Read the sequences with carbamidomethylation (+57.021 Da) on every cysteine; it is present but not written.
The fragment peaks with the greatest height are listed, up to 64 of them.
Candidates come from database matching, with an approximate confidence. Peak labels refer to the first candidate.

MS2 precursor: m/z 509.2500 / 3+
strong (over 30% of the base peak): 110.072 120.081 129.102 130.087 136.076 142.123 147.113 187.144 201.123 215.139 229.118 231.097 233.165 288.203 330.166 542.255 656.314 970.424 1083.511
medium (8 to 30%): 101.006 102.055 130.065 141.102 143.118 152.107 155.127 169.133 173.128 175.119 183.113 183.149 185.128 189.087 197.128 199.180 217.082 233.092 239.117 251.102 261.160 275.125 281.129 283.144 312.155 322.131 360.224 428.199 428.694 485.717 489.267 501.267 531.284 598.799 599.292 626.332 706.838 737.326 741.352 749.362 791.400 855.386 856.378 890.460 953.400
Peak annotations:
immonium E	102.055
immonium H	110.072
y1-H2O	129.102
y1-NH3	130.087
y1	147.113
a2	187.144
b2-H2O	197.128
b2	215.139
b3-H2O	312.155
b3	330.166
y3	360.224
y7(2+)	428.694
y8(2+)	485.717
y4	489.267
y9(2+)	542.255
y10(2+)	598.799
y5	626.332
y11(2+)	656.314
y12(2+)	706.838
y6	741.352
y7	856.378
y8-NH3	953.400
y8	970.424
y9	1083.511
Best hit: LTDIINN(+0.98)DHENVK, 80%; or LTDIIN(+0.98)NDHENVK, 10%
Positional isomers that this scan does not fully resolve.
Source protein: Glycerol-3-phosphate dehydrogenase 1-like protein (GPD1L, Q8N335)

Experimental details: Species of origin: Homo sapiens. Proteome characterization of organ-confined prostate tumors and adjacent non-malignant prostate tissue from formalin-fixed paraffin-embedded radical prostatectomy specimens, quantified against a Super-SILAC spike-in standard. This part holds six samples, each fractionated into six strong anion exchange fractions. Sample details: material: prostate tissue, FFPE radical prostatectomy; method: Super-SILAC spike-in standard, Q Exactive; extract: whole cell protein extract, FASP digest, SAX fractionation. Cleaved with trypsin. Fragmentation by HCD.